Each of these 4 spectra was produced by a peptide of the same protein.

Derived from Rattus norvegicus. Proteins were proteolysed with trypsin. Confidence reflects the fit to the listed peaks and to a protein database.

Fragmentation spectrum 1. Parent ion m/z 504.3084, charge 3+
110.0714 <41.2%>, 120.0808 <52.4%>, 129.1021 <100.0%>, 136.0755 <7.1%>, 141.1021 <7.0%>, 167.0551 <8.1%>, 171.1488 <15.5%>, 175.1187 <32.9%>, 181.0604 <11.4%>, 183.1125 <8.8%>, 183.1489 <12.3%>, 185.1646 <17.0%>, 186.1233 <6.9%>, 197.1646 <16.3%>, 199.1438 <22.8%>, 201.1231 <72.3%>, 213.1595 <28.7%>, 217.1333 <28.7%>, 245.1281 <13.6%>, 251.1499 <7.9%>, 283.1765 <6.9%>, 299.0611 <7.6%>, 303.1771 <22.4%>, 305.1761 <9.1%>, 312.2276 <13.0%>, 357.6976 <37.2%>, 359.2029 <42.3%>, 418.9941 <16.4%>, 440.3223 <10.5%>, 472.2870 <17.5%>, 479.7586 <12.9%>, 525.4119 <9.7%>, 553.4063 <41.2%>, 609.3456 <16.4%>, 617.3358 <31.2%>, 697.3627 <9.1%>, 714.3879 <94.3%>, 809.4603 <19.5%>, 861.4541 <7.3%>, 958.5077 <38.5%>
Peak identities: 175.1187 (y1) | 303.1771 (y2) | 617.3358 (y5) | 714.3879 (y6) | 357.6976 (y6²⁺) | 861.4541 (y7) | 958.5077 (y8) | 479.7586 (y8²⁺) | 440.3223 (b4) | 553.4063 (b5) | 697.3627 (y6-NH3) | 525.4119 (a5) | 171.1488 (internal VV-CO) | 185.1646 (internal LV-CO) | 186.1233 (internal GK) | 199.1438 (internal VV) | 213.1595 (internal LV) | 217.1333 (internal PF-CO) | 245.1281 (internal PF) | 283.1765 (internal PGK) | 312.2276 (internal LVV) | 120.0808 (Imm-F)
Rank 1: KLVVLPFPGKEQR, probability 99%

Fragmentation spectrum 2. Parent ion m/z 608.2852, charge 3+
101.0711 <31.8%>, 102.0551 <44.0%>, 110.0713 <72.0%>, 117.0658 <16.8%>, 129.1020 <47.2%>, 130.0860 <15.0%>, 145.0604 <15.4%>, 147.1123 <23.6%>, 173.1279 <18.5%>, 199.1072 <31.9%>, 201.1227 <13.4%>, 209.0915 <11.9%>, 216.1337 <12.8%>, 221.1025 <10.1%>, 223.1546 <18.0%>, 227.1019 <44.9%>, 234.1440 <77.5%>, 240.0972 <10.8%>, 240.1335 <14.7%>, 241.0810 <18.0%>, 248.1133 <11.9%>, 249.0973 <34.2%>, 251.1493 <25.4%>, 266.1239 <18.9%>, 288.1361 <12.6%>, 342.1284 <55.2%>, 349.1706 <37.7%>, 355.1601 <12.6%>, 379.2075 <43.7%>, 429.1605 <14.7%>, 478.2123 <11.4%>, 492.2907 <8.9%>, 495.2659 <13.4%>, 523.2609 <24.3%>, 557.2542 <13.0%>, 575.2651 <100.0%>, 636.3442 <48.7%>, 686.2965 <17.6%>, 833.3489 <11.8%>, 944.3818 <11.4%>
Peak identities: 147.1123 (y1) | 234.1440 (y2) | 349.1706 (y3) | 478.2123 (y4) | 575.2651 (y5) | 288.1361 (y5²⁺) | 833.3489 (y7) | 145.0604 (b2) | 523.2609 (b5) | 636.3442 (b6) | 129.1020 (y1-H2O) | 130.0860 (y1-NH3) | 216.1337 (y2-H2O) | 557.2542 (y5-H2O) | 686.2965 (y6-H2O) | 944.3818 (y8-NH3) | 240.1335 (b3-H2O) | 117.0658 (a2) | 495.2659 (a5) | 173.1279 (internal SI-CO) | 199.1072 (internal PE-CO) | 201.1227 (internal SI) | 209.0915 (internal PE-H2O) | 223.1546 (internal HL-CO) | 227.1019 (internal PE) | 251.1493 (internal HL) | 266.1239 (internal QH) | 342.1284 (internal PED) | 355.1601 (internal PEQ) | 379.2075 (internal IQH) | 429.1605 (internal PEDS) | 492.2907 (internal IQHL) | 101.0711 (Imm-Q) | 102.0551 (Imm-E) | 110.0713 (Imm-H)
Rank 1: GSIQHLPEQEEPEDSK, probability 99%

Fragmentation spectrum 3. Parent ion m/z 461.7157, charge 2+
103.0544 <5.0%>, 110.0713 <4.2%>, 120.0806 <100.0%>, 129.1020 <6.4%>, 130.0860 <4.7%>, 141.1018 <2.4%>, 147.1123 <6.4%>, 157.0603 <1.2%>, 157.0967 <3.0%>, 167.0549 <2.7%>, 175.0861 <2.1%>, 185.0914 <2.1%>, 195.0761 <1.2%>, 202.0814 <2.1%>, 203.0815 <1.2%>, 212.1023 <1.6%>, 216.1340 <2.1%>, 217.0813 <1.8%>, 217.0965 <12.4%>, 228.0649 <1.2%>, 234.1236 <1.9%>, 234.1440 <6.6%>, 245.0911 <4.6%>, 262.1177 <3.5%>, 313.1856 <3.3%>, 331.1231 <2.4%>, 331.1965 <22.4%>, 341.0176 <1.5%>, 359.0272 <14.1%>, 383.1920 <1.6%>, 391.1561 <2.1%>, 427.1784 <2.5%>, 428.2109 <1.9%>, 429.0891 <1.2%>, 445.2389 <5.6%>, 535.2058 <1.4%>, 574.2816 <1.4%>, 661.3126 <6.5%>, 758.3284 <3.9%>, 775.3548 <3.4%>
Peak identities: 147.1123 (y1) | 234.1440 (y2) | 331.1965 (y3) | 445.2389 (y4) | 574.2816 (y5) | 661.3126 (y6) | 775.3548 (y7) | 262.1177 (b2) | 129.1020 (y1-H2O) | 130.0860 (y1-NH3) | 216.1340 (y2-H2O) | 313.1856 (y3-H2O) | 428.2109 (y4-NH3) | 758.3284 (y7-NH3) | 245.0911 (b2-NH3) | 234.1236 (a2) | 157.0967 (internal PS-CO) | 185.0914 (internal PS) | 202.0814 (internal NS) | 212.1023 (internal NP) | 217.0813 (internal SE) | 331.1231 (internal NSE) | 120.0806 (Imm-F)
Rank 1: FNSENPSK, probability 99%

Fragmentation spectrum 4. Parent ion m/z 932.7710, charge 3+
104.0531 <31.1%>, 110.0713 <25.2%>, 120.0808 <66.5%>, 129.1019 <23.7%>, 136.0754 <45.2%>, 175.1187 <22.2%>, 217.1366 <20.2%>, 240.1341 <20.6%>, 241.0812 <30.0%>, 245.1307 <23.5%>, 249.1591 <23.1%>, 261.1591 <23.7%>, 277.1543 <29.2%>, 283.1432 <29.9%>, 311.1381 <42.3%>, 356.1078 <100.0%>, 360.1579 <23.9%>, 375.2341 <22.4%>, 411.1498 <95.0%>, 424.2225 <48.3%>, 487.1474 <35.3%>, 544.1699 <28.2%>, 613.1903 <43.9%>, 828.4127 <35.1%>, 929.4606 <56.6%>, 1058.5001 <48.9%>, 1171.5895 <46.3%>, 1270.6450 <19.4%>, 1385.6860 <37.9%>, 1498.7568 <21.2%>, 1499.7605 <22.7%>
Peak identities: 175.1187 (y1) | 375.2341 (y3) | 828.4127 (y7) | 929.4606 (y8) | 1058.5001 (y9) | 1171.5895 (y10) | 1270.6450 (y11) | 1385.6860 (y12) | 1498.7568 (y13) | 241.0812 (b2) | 356.1078 (b3) | 487.1474 (b4) | 544.1699 (b5) | 613.1903 (b6-H2O) | 217.1366 (internal LM-CO) | 245.1307 (internal LM) | 249.1591 (internal YL-CO) | 261.1591 (internal LF) | 277.1543 (internal YL) | 283.1432 (internal FY-CO) | 311.1381 (internal FY) | 360.1579 (internal MLD) | 424.2225 (internal LFY) | 104.0531 (Imm-M) | 110.0713 (Imm-H) | 120.0808 (Imm-F) | 136.0754 (Imm-Y) | 1499.7605 (y13+i)
Rank 1: (pyro)-QEDMGSLFYLMLDVLETGC(cam)HVLSR, probability 99%

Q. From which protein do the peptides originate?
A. Fetuin-B (Fetub, Q9QX79).

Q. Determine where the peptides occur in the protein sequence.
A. QEDMGSLFYLMLDVLETGCHVLSR (78-101), FNSENPSK (179-186), GSIQHLPEQEEPEDSK (302-317), KLVVLPFPGKEQR (353-365).

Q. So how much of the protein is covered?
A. 16% coverage, from 61 of 378 residues.